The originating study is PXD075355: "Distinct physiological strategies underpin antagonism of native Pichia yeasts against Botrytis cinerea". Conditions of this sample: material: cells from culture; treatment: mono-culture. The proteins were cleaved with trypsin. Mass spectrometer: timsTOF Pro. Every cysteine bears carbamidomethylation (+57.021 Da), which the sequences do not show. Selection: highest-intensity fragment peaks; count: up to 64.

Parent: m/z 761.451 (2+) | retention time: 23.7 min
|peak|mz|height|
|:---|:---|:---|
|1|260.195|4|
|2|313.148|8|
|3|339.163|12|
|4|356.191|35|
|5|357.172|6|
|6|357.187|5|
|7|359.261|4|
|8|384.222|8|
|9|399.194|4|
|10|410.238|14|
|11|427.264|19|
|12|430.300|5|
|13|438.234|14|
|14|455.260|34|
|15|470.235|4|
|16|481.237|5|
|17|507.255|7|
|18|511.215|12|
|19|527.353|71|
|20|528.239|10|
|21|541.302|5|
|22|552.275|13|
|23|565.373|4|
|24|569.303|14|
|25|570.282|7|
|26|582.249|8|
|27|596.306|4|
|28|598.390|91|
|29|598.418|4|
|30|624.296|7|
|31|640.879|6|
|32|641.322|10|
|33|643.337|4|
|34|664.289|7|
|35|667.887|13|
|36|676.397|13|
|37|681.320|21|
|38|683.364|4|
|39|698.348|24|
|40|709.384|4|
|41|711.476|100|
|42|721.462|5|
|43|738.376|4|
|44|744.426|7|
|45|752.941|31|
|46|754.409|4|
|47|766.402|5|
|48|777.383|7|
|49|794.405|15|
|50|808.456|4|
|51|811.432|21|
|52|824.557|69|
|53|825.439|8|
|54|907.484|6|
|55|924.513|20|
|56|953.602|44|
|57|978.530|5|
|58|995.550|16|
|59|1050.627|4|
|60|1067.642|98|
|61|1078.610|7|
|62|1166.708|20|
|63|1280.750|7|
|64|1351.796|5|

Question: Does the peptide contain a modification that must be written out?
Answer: No, there is none to report.

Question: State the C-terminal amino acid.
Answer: K, that is, lysine.

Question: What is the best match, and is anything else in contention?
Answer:
  AVANVNEIIAPAVLK 99%

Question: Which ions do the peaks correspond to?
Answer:
260.195	y2
339.163	b4-17
356.191	b4
359.261	y3
384.222	internal VANV
427.264	a5
430.300	y4
438.234	b5-17
455.260	b5
527.353	y5
552.275	b6-17
569.303	b6
598.390	y6
640.879	y12^2
667.887	y13-17^2
676.397	y13^2
681.320	b7-17
698.348	b7
711.476	y7
752.941	precursor-17^2
794.405	b8-17
811.432	b8
824.557	y8
907.484	b9-17
924.513	b9
953.602	y9
978.530	b10-17
995.550	b10
1050.627	y10-17
1067.642	y10
1166.708	y11
1280.750	y12
1351.796	y13

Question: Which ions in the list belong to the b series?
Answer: b4, b5, b6, b7, b8, b9 and b10.

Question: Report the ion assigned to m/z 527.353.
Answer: That peak, m/z 527.353, is y5: the last 5 residues (PAVLK), charge 1+.

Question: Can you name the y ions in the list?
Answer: y2, y3, y4, y5, y6, y7, y8, y9, y10, y11, y12 and y13.

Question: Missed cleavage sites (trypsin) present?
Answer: There are none.